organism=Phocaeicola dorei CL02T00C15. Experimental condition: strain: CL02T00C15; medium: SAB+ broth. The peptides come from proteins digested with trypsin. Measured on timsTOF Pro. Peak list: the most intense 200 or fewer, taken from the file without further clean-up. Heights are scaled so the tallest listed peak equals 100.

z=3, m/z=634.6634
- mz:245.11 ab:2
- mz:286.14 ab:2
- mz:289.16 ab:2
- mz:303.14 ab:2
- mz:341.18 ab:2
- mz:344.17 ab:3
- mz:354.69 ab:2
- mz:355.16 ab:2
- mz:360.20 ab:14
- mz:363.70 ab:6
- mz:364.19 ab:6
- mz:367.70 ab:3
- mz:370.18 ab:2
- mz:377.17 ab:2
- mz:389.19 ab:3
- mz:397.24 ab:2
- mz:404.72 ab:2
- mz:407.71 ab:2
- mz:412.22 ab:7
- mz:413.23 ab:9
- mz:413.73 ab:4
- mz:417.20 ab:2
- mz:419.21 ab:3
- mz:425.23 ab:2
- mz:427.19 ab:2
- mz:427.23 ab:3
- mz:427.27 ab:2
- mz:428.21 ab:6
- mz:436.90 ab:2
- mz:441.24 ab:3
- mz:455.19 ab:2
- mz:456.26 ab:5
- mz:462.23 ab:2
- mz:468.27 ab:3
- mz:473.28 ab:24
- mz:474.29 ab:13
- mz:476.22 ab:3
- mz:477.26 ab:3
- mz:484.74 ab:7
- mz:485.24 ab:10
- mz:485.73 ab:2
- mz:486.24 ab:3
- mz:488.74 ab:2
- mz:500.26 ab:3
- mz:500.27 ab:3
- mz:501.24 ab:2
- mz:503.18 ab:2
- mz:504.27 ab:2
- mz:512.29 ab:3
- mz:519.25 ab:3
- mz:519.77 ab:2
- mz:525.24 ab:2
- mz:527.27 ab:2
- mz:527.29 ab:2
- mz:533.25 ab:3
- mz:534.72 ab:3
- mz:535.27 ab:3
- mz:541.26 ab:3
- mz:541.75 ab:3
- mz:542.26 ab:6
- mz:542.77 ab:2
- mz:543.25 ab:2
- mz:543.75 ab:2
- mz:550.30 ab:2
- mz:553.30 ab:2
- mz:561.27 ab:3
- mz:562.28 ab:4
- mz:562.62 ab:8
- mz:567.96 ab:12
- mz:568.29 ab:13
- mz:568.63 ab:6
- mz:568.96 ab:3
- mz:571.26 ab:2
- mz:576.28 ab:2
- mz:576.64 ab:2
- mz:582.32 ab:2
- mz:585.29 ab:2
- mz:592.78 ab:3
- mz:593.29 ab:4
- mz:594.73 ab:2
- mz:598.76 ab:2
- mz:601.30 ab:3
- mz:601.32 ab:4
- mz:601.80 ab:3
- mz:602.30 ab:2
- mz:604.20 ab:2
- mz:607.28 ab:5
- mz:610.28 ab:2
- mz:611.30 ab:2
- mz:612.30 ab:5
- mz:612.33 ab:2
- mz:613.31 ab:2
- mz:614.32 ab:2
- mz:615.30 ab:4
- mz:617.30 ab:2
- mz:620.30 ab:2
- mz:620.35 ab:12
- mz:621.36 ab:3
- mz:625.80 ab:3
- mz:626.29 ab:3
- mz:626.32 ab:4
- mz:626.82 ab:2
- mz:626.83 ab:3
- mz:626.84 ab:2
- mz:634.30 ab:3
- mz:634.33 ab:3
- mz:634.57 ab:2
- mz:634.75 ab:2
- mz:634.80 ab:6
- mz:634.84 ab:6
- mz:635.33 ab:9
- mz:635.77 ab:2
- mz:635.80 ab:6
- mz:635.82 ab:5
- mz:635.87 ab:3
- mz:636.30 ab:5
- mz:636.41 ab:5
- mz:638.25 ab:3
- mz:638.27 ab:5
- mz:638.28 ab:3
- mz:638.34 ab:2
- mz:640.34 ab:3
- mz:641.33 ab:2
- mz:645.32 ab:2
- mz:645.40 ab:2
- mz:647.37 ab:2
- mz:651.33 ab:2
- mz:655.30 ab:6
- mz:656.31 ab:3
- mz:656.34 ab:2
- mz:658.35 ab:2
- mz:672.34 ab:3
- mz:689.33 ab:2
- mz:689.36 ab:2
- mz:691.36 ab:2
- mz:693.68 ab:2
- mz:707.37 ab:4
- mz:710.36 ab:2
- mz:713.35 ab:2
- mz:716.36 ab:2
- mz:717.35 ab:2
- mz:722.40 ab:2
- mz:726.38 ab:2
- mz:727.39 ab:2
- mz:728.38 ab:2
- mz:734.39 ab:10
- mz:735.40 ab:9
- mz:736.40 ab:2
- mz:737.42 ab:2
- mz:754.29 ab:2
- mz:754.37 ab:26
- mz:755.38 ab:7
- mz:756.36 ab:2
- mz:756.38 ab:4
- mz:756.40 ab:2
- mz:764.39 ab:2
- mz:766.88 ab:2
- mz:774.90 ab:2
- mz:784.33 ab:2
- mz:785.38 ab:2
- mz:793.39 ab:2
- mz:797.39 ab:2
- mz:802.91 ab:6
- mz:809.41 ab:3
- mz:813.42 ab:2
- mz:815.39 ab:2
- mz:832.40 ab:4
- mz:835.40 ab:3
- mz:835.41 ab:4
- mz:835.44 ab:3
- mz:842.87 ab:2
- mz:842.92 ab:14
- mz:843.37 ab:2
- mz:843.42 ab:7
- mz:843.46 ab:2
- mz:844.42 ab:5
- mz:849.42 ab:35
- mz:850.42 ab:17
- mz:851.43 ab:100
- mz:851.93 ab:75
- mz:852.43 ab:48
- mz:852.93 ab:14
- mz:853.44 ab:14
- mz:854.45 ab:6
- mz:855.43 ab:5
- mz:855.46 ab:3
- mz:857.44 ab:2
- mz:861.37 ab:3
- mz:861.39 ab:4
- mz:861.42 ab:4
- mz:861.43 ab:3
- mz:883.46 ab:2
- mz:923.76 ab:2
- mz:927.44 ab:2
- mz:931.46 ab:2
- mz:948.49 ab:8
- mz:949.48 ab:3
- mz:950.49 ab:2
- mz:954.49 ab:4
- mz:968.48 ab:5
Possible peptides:
1) TVPGKEENVVDNFIANR (prob. 99%)
Modifications: none; Chemical formula: C82H132N24O28; Precursor mass error: +2.1 ppm; Share of listed intensity explained: 50%; Protein: 6-phosphogluconate dehydrogenase, decarboxylating (gnd, A0A4R4GHJ3); Order not shown by the fragments: T1-V2, G4-K5, E7-N8, N16-R17
Ion assignments: 289.16 is y2, 360.20 is y3, 473.28 is y4, 620.35 is y5, 734.39 is y6, 367.70 is y6++, 849.42 is y7, 948.49 is y8, 710.36 is y12++, 802.91 is y14++, 851.43 is y15++, 567.96 is y15+++, 612.33 is b6, 855.43 is b8, 428.21 is b8++, 954.49 is b9, 527.29 is b10++, 456.26 is y4-NH3, 832.40 is y7-NH3, 931.46 is y8-NH3, 842.92 is y15-NH3++, 419.21 is b8-H2O++, 576.28 is b11-NH3++, 412.22 is internal-PGKE, 541.26 is internal-PGKEE, 655.30 is internal-PGKEEN, 474.29 is y4 13C, 568.29 is y15+++ 13C, 568.63 is y15+++ 13C2, 568.96 is y15+++ 13C3, 621.36 is y5 13C, 735.40 is y6 13C, 736.40 is y6 13C2, 843.42 is y15-NH3++ 13C, 850.42 is y7 13C, 851.93 is y15++ 13C, 852.43 is y15++ 13C2, 852.93 is y15++ 13C3, 949.48 is y8 13C, 950.49 is y8 13C2